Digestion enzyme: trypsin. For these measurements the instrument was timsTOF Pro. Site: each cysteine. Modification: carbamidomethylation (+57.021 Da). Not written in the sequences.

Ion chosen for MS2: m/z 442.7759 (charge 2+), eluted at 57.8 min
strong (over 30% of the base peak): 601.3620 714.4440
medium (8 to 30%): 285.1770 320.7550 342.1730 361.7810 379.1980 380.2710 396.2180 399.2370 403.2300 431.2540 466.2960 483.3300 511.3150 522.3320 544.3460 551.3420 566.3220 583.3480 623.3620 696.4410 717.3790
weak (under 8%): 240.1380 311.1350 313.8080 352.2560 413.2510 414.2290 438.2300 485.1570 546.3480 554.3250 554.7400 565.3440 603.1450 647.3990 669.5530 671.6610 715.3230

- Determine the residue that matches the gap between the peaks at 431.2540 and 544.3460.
  Delta = 113.0920; match: leucine or isoleucine (L/I) (residue mass 113.0841).

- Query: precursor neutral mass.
  883.537 Da. Working: subtract the proton mass 1.00728 from the m/z, then multiply by 2.

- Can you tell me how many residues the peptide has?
  A total of 9 residues.

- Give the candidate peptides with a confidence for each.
  1. GILGINIGK (98%)

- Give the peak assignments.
  413.2510 = y4-H2O, 414.2290 = y4-NH3, 431.2540 = y4, 544.3460 = y5, 601.3620 = y6, 714.4440 = y7